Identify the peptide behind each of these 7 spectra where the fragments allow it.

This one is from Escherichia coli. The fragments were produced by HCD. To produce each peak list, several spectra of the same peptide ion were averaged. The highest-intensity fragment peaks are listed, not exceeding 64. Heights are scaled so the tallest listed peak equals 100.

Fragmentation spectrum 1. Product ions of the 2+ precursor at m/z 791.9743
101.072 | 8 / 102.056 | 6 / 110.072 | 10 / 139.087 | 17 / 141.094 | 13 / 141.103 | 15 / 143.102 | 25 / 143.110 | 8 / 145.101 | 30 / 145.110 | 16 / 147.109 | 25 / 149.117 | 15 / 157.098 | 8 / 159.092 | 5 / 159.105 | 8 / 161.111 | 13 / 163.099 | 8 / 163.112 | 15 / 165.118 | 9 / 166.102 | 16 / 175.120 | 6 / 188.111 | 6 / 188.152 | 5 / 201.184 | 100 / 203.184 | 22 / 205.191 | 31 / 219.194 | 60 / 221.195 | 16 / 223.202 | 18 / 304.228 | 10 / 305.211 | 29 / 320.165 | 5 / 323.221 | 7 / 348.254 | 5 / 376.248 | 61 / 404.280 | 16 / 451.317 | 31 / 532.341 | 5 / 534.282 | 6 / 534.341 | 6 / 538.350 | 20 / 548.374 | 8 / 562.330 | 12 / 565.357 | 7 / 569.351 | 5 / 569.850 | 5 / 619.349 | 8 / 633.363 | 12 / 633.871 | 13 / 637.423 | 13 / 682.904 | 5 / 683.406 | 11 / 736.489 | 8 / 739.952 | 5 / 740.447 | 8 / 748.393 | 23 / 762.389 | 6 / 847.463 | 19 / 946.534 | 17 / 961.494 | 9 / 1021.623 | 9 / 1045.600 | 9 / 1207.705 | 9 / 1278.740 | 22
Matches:
#1 [+304.2054]-AWGEVVVSK[+304.2054], 0.99
Marked peaks:
101.072 | 8 "none" / 102.056 | 6 "imm. E" / 110.072 | 10 "none" / 139.087 | 17 "none" / 141.094 | 13 "none" / 141.103 | 15 "none" / 143.102 | 25 "none" / 143.110 | 8 "none" / 145.101 | 30 "none" / 145.110 | 16 "none" / 147.109 | 25 "none" / 149.117 | 15 "none" / 157.098 | 8 "none" / 159.092 | 5 "imm. W" / 159.105 | 8 "none" / 161.111 | 13 "none" / 163.099 | 8 "none" / 163.112 | 15 "none" / 165.118 | 9 "none" / 166.102 | 16 "none" / 175.120 | 6 "none" / 188.111 | 6 "none" / 188.152 | 5 "none" / 201.184 | 100 "none" / 203.184 | 22 "none" / 205.191 | 31 "none" / 219.194 | 60 "none" / 221.195 | 16 "none" / 223.202 | 18 "none" / 304.228 | 10 "none" / 305.211 | 29 "cleaved tag" / 320.165 | 5 "none" / 323.221 | 7 "none" / 348.254 | 5 "a1" / 376.248 | 61 "b1" / 404.280 | 16 "none" / 451.317 | 31 "y1" / 532.341 | 5 "none" / 534.282 | 6 "none" / 534.341 | 6 "a2" / 538.350 | 20 "y2" / 548.374 | 8 "none" / 562.330 | 12 "b2" / 565.357 | 7 "none" / 569.351 | 5 "none" / 569.850 | 5 "none" / 619.349 | 8 "b3" / 633.363 | 12 "none" / 633.871 | 13 "none" / 637.423 | 13 "y3" / 682.904 | 5 "none" / 683.406 | 11 "none" / 736.489 | 8 "y4" / 739.952 | 5 "none" / 740.447 | 8 "none" / 748.393 | 23 "b4" / 762.389 | 6 "none" / 847.463 | 19 "b5" / 946.534 | 17 "b6" / 961.494 | 9 "none" / 1021.623 | 9 "y7" / 1045.600 | 9 "b7" / 1207.705 | 9 "y8" / 1278.740 | 22 "none"

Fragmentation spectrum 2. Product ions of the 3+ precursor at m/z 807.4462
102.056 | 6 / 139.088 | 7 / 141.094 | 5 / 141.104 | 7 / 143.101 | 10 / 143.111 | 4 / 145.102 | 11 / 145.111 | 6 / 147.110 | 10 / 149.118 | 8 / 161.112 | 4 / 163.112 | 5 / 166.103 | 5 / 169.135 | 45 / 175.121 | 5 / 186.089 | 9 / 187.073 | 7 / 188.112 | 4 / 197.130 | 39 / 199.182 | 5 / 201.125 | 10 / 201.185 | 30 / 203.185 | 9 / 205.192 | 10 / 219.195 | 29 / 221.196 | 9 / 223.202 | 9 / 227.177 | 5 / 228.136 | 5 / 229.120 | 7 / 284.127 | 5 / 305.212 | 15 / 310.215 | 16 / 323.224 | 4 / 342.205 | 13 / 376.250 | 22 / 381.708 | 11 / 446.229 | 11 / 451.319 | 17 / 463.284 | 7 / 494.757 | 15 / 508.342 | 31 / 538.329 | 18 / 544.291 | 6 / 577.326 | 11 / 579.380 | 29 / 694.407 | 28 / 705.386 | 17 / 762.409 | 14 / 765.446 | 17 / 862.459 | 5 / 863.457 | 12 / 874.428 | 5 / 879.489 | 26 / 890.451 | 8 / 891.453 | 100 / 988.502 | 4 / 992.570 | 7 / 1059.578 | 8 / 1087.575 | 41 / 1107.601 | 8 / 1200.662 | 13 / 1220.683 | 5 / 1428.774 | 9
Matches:
#1 [+304.2054]-ASNQGEPVILDINADAGK[+304.2054], 0.99
Marked peaks:
102.056 | 6 "imm. E" / 139.088 | 7 "none" / 141.094 | 5 "none" / 141.104 | 7 "none" / 143.101 | 10 "none" / 143.111 | 4 "none" / 145.102 | 11 "none" / 145.111 | 6 "none" / 147.110 | 10 "none" / 149.118 | 8 "none" / 161.112 | 4 "none" / 163.112 | 5 "none" / 166.103 | 5 "none" / 169.135 | 45 "internal-PV-CO" / 175.121 | 5 "none" / 186.089 | 9 "internal-QG" / 187.073 | 7 "internal-GE" / 188.112 | 4 "none" / 197.130 | 39 "internal-PV" / 199.182 | 5 "internal-IL-CO" / 201.125 | 10 "internal-LD-CO" / 201.185 | 30 "none" / 203.185 | 9 "none" / 205.192 | 10 "none" / 219.195 | 29 "none" / 221.196 | 9 "none" / 223.202 | 9 "none" / 227.177 | 5 "internal-IL" / 228.136 | 5 "internal-IN" / 229.120 | 7 "internal-LD" / 284.127 | 5 "internal-GEP" / 305.212 | 15 "cleaved tag" / 310.215 | 16 "internal-PVI" / 323.224 | 4 "none" / 342.205 | 13 "internal-ILD" / 376.250 | 22 "b1" / 381.708 | 11 "none" / 446.229 | 11 "none" / 451.319 | 17 "y1" / 463.284 | 7 "b2" / 494.757 | 15 "none" / 508.342 | 31 "y2" / 538.329 | 18 "internal-PVILD" / 544.291 | 6 "none" / 577.326 | 11 "b3" / 579.380 | 29 "y3" / 694.407 | 28 "y4" / 705.386 | 17 "b4" / 762.409 | 14 "b5" / 765.446 | 17 "y5" / 862.459 | 5 "y6-NH3" / 863.457 | 12 "a6" / 874.428 | 5 "b6-NH3" / 879.489 | 26 "y6" / 890.451 | 8 "none" / 891.453 | 100 "b6" / 988.502 | 4 "b7" / 992.570 | 7 "y7" / 1059.578 | 8 "a8" / 1087.575 | 41 "b8" / 1107.601 | 8 "y8" / 1200.662 | 13 "b9" / 1220.683 | 5 "y9" / 1428.774 | 9 "b11"

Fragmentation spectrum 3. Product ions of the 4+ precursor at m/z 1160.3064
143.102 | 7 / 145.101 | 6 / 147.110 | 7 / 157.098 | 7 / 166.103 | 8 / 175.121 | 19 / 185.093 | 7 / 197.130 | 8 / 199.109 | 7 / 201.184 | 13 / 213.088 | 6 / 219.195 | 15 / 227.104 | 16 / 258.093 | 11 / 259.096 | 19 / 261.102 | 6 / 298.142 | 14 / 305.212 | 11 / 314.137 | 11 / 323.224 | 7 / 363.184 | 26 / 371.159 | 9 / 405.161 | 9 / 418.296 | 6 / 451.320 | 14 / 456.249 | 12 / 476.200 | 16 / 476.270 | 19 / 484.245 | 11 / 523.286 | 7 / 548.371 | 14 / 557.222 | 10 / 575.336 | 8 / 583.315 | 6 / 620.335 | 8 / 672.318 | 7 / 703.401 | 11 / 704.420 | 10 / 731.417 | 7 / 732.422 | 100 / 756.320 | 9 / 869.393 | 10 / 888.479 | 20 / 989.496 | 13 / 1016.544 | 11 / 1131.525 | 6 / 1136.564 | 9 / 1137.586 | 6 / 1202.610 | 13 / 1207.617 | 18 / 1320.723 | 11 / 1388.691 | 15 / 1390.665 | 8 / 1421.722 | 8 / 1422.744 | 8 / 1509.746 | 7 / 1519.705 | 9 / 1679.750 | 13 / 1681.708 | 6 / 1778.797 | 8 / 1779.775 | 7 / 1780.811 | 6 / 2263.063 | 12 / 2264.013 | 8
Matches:
#1 [+304.2054]-GQEIPC[+57.0215]FALTSPEAGSDAGAIPDTGIVC[+57.0215]MGEWQGQQVLGMR, 0.99
Marked peaks:
143.102 | 7 "none" / 145.101 | 6 "none" / 147.110 | 7 "none" / 157.098 | 7 "internal-SP-CO" / 166.103 | 8 "none" / 175.121 | 19 "y1" / 185.093 | 7 "internal-SP" / 197.130 | 8 "none" / 199.109 | 7 "internal-PE-CO" / 201.184 | 13 "none" / 213.088 | 6 "internal-PD" / 219.195 | 15 "none" / 227.104 | 16 "internal-PE" / 258.093 | 11 "internal-PC[+57.0215]" / 259.096 | 19 "none" / 261.102 | 6 "none" / 298.142 | 14 "internal-PEA" / 305.212 | 11 "cleaved tag" / 314.137 | 11 "internal-SPE" / 323.224 | 7 "none" / 363.184 | 26 "y3" / 371.159 | 9 "internal-PDTG" / 405.161 | 9 "internal-PC[+57.0215]F" / 418.296 | 6 "none" / 451.320 | 14 "none" / 456.249 | 12 "none" / 476.200 | 16 "internal-PC[+57.0215]FA" / 476.270 | 19 "y4" / 484.245 | 11 "internal-PDTGI" / 523.286 | 7 "none" / 548.371 | 14 "none" / 557.222 | 10 "internal-PEAGSD" / 575.336 | 8 "y5" / 583.315 | 6 "internal-PDTGIV" / 620.335 | 8 "none" / 672.318 | 7 "none" / 703.401 | 11 "y6" / 704.420 | 10 "a4" / 731.417 | 7 "none" / 732.422 | 100 "b4" / 756.320 | 9 "none" / 869.393 | 10 "none" / 888.479 | 20 "y8" / 989.496 | 13 "b6" / 1016.544 | 11 "y9" / 1131.525 | 6 "y20++" / 1136.564 | 9 "b7" / 1137.586 | 6 "b7 isotope" / 1202.610 | 13 "y10" / 1207.617 | 18 "b8" / 1320.723 | 11 "b9" / 1388.691 | 15 "y12" / 1390.665 | 8 "none" / 1421.722 | 8 "b10" / 1422.744 | 8 "b10 isotope" / 1509.746 | 7 "none" / 1519.705 | 9 "y13" / 1679.750 | 13 "y14" / 1681.708 | 6 "none" / 1778.797 | 8 "y15" / 1779.775 | 7 "y15 isotope" / 1780.811 | 6 "none" / 2263.063 | 12 "none" / 2264.013 | 8 "b20"

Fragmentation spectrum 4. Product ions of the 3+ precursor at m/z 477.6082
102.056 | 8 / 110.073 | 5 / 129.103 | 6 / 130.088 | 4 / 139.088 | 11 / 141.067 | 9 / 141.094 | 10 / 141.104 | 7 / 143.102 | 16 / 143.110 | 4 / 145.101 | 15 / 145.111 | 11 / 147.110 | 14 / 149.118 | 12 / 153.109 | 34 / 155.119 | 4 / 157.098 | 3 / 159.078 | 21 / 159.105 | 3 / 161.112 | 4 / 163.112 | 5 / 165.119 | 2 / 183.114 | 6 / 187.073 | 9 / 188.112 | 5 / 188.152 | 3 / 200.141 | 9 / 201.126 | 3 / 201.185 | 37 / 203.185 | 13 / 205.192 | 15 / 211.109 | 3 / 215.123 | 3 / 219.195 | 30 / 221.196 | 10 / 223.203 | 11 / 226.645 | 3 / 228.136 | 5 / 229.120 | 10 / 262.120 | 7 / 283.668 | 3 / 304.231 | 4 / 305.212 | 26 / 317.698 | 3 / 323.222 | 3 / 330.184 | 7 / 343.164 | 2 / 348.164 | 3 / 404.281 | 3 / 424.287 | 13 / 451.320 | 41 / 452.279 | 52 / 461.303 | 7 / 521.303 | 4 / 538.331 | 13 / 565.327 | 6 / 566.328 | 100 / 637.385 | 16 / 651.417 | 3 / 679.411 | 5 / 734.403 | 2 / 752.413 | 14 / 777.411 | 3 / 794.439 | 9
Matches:
#1 [+304.2054]-FNIDADK[+304.2054], 0.99
Marked peaks:
102.056 | 8 "none" / 110.073 | 5 "none" / 129.103 | 6 "none" / 130.088 | 4 "none" / 139.088 | 11 "none" / 141.067 | 9 "none" / 141.094 | 10 "none" / 141.104 | 7 "none" / 143.102 | 16 "none" / 143.110 | 4 "none" / 145.101 | 15 "none" / 145.111 | 11 "none" / 147.110 | 14 "none" / 149.118 | 12 "none" / 153.109 | 34 "none" / 155.119 | 4 "none" / 157.098 | 3 "none" / 159.078 | 21 "none" / 159.105 | 3 "none" / 161.112 | 4 "none" / 163.112 | 5 "none" / 165.119 | 2 "none" / 183.114 | 6 "none" / 187.073 | 9 "none" / 188.112 | 5 "none" / 188.152 | 3 "none" / 200.141 | 9 "none" / 201.126 | 3 "none" / 201.185 | 37 "none" / 203.185 | 13 "none" / 205.192 | 15 "none" / 211.109 | 3 "none" / 215.123 | 3 "none" / 219.195 | 30 "none" / 221.196 | 10 "none" / 223.203 | 11 "none" / 226.645 | 3 "none" / 228.136 | 5 "none" / 229.120 | 10 "none" / 262.120 | 7 "none" / 283.668 | 3 "none" / 304.231 | 4 "none" / 305.212 | 26 "cleaved tag" / 317.698 | 3 "none" / 323.222 | 3 "none" / 330.184 | 7 "none" / 343.164 | 2 "internal-NID" / 348.164 | 3 "none" / 404.281 | 3 "none" / 424.287 | 13 "a1" / 451.320 | 41 "y1" / 452.279 | 52 "b1" / 461.303 | 7 "none" / 521.303 | 4 "none" / 538.331 | 13 "a2" / 565.327 | 6 "none" / 566.328 | 100 "b2" / 637.385 | 16 "y3" / 651.417 | 3 "a3" / 679.411 | 5 "b3" / 734.403 | 2 "y4-H2O" / 752.413 | 14 "y4" / 777.411 | 3 "b4-NH3" / 794.439 | 9 "b4"

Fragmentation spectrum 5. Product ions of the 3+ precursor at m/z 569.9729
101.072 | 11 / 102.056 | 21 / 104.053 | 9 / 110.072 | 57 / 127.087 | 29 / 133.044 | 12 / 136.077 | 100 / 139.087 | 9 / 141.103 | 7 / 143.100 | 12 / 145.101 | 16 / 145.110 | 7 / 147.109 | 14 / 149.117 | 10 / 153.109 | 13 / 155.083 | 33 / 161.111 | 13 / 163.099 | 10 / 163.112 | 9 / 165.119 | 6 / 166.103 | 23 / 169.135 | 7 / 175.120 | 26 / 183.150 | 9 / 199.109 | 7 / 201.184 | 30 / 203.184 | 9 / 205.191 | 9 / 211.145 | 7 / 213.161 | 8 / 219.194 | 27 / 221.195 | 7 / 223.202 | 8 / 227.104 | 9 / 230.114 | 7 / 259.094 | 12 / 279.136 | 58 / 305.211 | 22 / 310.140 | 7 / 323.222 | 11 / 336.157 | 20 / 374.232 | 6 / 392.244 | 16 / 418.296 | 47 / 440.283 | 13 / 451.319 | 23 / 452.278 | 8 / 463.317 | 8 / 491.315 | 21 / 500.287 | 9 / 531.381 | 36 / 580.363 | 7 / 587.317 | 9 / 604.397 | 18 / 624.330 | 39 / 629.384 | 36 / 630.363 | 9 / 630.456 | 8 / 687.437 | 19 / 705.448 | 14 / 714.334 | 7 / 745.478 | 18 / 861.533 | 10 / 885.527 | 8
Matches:
#1 [+304.2054]-FGDPETQPIMLR, 0.90
Marked peaks:
101.072 | 11 "imm. Q" / 102.056 | 21 "imm. E" / 104.053 | 9 "imm. M" / 110.072 | 57 "none" / 127.087 | 29 "none" / 133.044 | 12 "none" / 136.077 | 100 "none" / 139.087 | 9 "none" / 141.103 | 7 "none" / 143.100 | 12 "none" / 145.101 | 16 "none" / 145.110 | 7 "none" / 147.109 | 14 "none" / 149.117 | 10 "none" / 153.109 | 13 "none" / 155.083 | 33 "none" / 161.111 | 13 "none" / 163.099 | 10 "none" / 163.112 | 9 "none" / 165.119 | 6 "none" / 166.103 | 23 "none" / 169.135 | 7 "none" / 175.120 | 26 "y1" / 183.150 | 9 "none" / 199.109 | 7 "none" / 201.184 | 30 "none" / 203.184 | 9 "none" / 205.191 | 9 "none" / 211.145 | 7 "none" / 213.161 | 8 "none" / 219.194 | 27 "none" / 221.195 | 7 "none" / 223.202 | 8 "none" / 227.104 | 9 "none" / 230.114 | 7 "none" / 259.094 | 12 "none" / 279.136 | 58 "none" / 305.211 | 22 "cleaved tag" / 310.140 | 7 "none" / 323.222 | 11 "none" / 336.157 | 20 "none" / 374.232 | 6 "none" / 392.244 | 16 "none" / 418.296 | 47 "none" / 440.283 | 13 "none" / 451.319 | 23 "none" / 452.278 | 8 "b1" / 463.317 | 8 "none" / 491.315 | 21 "none" / 500.287 | 9 "none" / 531.381 | 36 "none" / 580.363 | 7 "none" / 587.317 | 9 "none" / 604.397 | 18 "none" / 624.330 | 39 "b3" / 629.384 | 36 "y5" / 630.363 | 9 "none" / 630.456 | 8 "none" / 687.437 | 19 "none" / 705.448 | 14 "none" / 714.334 | 7 "none" / 745.478 | 18 "none" / 861.533 | 10 "none" / 885.527 | 8 "none"

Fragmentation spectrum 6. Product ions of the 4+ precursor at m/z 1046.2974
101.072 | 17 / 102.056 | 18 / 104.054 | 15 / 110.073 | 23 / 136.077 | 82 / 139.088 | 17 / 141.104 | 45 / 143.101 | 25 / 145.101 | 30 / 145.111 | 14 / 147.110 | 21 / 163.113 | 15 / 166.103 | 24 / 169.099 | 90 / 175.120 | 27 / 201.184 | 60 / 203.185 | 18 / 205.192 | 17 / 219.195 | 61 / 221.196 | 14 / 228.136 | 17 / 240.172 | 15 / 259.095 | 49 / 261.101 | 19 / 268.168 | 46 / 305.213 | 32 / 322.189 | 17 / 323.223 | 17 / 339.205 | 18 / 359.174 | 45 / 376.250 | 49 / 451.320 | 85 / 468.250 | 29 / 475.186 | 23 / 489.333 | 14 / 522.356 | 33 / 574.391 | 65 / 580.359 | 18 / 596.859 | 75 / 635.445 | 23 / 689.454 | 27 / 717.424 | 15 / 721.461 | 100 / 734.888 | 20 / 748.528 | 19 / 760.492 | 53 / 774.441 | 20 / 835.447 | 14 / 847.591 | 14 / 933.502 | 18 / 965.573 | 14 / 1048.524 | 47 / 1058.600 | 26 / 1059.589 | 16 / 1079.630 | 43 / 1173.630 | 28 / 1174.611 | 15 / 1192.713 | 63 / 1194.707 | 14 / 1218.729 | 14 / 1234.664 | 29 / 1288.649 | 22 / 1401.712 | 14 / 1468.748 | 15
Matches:
#1 [+304.2054]-AVVFPFNLPAVAELGTASGFDMELLDN[+0.9840]GNLGHEK[+304.2054], 0.80
#2 [+304.2054]-AVVFPFNLPAVAELGTASGFDMELLDNGN[+0.9840]LGHEK[+304.2054], 0.05
Positional isomers that this scan does not fully resolve.
Marked peaks, assuming the first:
101.072 | 17 "none" / 102.056 | 18 "imm. E" / 104.054 | 15 "imm. M" / 110.073 | 23 "imm. H" / 136.077 | 82 "none" / 139.088 | 17 "none" / 141.104 | 45 "none" / 143.101 | 25 "none" / 145.101 | 30 "none" / 145.111 | 14 "none" / 147.110 | 21 "none" / 163.113 | 15 "none" / 166.103 | 24 "none" / 169.099 | 90 "none" / 175.120 | 27 "none" / 201.184 | 60 "none" / 203.185 | 18 "none" / 205.192 | 17 "none" / 219.195 | 61 "none" / 221.196 | 14 "none" / 228.136 | 17 "none" / 240.172 | 15 "none" / 259.095 | 49 "none" / 261.101 | 19 "none" / 268.168 | 46 "internal-PAV" / 305.213 | 32 "cleaved tag" / 322.189 | 17 "none" / 323.223 | 17 "none" / 339.205 | 18 "internal-PAVA" / 359.174 | 45 "internal-PFN" / 376.250 | 49 "b1" / 451.320 | 85 "y1" / 468.250 | 29 "internal-PAVAE" / 475.186 | 23 "none" / 489.333 | 14 "none" / 522.356 | 33 "none" / 574.391 | 65 "b3" / 580.359 | 18 "y2" / 596.859 | 75 "none" / 635.445 | 23 "none" / 689.454 | 27 "none" / 717.424 | 15 "y3" / 721.461 | 100 "b4" / 734.888 | 20 "none" / 748.528 | 19 "none" / 760.492 | 53 "none" / 774.441 | 20 "y4" / 835.447 | 14 "none" / 847.591 | 14 "none" / 933.502 | 18 "none" / 965.573 | 14 "b6" / 1048.524 | 47 "none" / 1058.600 | 26 "y7" / 1059.589 | 16 "y7 isotope" / 1079.630 | 43 "b7" / 1173.630 | 28 "y8" / 1174.611 | 15 "none" / 1192.713 | 63 "b8" / 1194.707 | 14 "none" / 1218.729 | 14 "none" / 1234.664 | 29 "none" / 1288.649 | 22 "y9" / 1401.712 | 14 "y10" / 1468.748 | 15 "none"

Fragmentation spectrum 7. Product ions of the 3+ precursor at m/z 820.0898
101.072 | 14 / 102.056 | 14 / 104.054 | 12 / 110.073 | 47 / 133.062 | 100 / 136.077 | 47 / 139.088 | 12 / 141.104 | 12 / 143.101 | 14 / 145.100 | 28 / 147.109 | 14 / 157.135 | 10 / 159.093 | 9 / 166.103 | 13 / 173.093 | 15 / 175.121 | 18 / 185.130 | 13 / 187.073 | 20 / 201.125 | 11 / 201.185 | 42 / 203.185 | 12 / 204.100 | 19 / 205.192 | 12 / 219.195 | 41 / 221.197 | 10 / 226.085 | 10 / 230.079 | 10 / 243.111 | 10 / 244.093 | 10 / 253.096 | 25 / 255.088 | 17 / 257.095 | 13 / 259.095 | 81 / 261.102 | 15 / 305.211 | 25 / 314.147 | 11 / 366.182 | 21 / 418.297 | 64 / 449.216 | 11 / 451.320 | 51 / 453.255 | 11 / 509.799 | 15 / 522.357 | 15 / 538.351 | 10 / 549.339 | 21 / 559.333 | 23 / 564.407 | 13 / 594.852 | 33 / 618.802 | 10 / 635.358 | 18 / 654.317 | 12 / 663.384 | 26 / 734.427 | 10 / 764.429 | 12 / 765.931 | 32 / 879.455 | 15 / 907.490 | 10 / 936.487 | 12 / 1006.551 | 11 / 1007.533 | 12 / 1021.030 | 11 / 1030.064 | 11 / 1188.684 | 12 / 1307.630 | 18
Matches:
#1 [+304.2054]-IMNTN[+0.9840]GAGDGALAALLHDITAN, 0.99
Marked peaks:
101.072 | 14 "none" / 102.056 | 14 "none" / 104.054 | 12 "imm. M" / 110.073 | 47 "imm. H" / 133.062 | 100 "y1" / 136.077 | 47 "none" / 139.088 | 12 "none" / 141.104 | 12 "none" / 143.101 | 14 "none" / 145.100 | 28 "none" / 147.109 | 14 "none" / 157.135 | 10 "none" / 159.093 | 9 "none" / 166.103 | 13 "none" / 173.093 | 15 "none" / 175.121 | 18 "none" / 185.130 | 13 "none" / 187.073 | 20 "y2-NH3" / 201.125 | 11 "none" / 201.185 | 42 "none" / 203.185 | 12 "none" / 204.100 | 19 "y2" / 205.192 | 12 "none" / 219.195 | 41 "none" / 221.197 | 10 "none" / 226.085 | 10 "none" / 230.079 | 10 "internal-GDG" / 243.111 | 10 "none" / 244.093 | 10 "internal-N[+0.9840]GA" / 253.096 | 25 "none" / 255.088 | 17 "none" / 257.095 | 13 "none" / 259.095 | 81 "none" / 261.102 | 15 "none" / 305.211 | 25 "cleaved tag" / 314.147 | 11 "none" / 366.182 | 21 "internal-LHD" / 418.297 | 64 "b1" / 449.216 | 11 "none" / 451.320 | 51 "none" / 453.255 | 11 "none" / 509.799 | 15 "none" / 522.357 | 15 "none" / 538.351 | 10 "none" / 549.339 | 21 "b2" / 559.333 | 23 "none" / 564.407 | 13 "none" / 594.852 | 33 "none" / 618.802 | 10 "none" / 635.358 | 18 "none" / 654.317 | 12 "none" / 663.384 | 26 "b3" / 734.427 | 10 "none" / 764.429 | 12 "b4" / 765.931 | 32 "none" / 879.455 | 15 "b5" / 907.490 | 10 "none" / 936.487 | 12 "b6" / 1006.551 | 11 "none" / 1007.533 | 12 "b7" / 1021.030 | 11 "b18++" / 1030.064 | 11 "none" / 1188.684 | 12 "none" / 1307.630 | 18 "b11"